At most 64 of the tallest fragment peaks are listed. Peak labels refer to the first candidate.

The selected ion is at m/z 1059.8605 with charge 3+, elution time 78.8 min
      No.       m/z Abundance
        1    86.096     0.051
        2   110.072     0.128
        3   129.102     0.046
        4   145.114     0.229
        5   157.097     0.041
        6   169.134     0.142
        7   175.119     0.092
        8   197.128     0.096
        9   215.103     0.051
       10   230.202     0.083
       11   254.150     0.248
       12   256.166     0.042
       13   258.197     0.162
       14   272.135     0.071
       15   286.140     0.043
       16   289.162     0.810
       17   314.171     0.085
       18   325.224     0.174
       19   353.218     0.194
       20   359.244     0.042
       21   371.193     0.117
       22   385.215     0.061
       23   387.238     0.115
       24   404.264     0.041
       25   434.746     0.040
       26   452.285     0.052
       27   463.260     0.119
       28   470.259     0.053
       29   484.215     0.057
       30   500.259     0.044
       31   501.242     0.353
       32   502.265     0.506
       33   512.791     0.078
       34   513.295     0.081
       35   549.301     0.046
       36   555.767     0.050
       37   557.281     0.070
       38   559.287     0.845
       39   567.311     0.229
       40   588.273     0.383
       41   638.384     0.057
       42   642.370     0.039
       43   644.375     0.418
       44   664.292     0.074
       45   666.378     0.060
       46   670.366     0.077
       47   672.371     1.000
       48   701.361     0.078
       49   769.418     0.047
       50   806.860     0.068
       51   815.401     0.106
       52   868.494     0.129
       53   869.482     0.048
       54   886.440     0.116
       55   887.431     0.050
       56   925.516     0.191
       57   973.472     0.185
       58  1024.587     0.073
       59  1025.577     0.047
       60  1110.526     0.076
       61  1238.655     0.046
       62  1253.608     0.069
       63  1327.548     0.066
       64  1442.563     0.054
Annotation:
175.119 → y1 +R
289.162 → y2 +N
501.242 → y4 +PD
588.273 → y5 +S
701.361 → y6 +I
815.401 → y7 +N
886.440 → y8 +A
973.472 → y9 +S
1110.526 → y10 +H
555.767 → y10++
664.292 → y12++ +GC[Carbamidomethyl]
806.860 → y15++ +GLD
1253.608 → y24++
258.197 → b1 +[iTRAQ4plex]-L
387.238 → b2 +E
502.265 → b3 +D
559.287 → b4 +G
672.371 → b5 +L
769.418 → b6 +P
868.494 → b7 +V
925.516 → b8 +G
1024.587 → b9 +V
1238.655 → b11 +VD
272.135 → y2-NH3
484.215 → y4-NH3
230.202 → a1
359.244 → a2
644.375 → a5
129.102 → int. VG-CO
157.097 → int. VG
169.134 → int. PV-CO
197.128 → int. PV
215.103 → int. VD
254.150 → int. PVG
256.166 → int. VGV
286.140 → int. DGL
314.171 → int. VVD
353.218 → int. PVGV
371.193 → int. GVVD
452.285 → int. PVGVV
567.311 → int. PVGVVD
86.096 → imm L/I
110.072 → imm H
Rank 1: [iTRAQ4plex]-LEDGLPVGVVDVVEGLDGC[Carbamidomethyl]HSANISPDNR
Confidence: near certain
Mods: an iTRAQ 4-plex tag on the N-terminus and carbamidomethylation on C19
Formula: C131[13C]3H217N38[15N]O48S
Calculated monoisotopic mass: 3176.5530 Da
Mass error: +2.1 ppm
Matched intensity: 84%
Bond coverage: 21 of 28
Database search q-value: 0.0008
Measured neutral mass: 3176.560 Da
Order not shown by the fragments: V10-D11, V12-E14, G15-D17, G18-C19, P26-D27

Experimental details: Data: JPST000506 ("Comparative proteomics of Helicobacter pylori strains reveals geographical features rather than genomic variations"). Conditions of this sample: organism: Helicobacter pylori. The protease used was trypsin.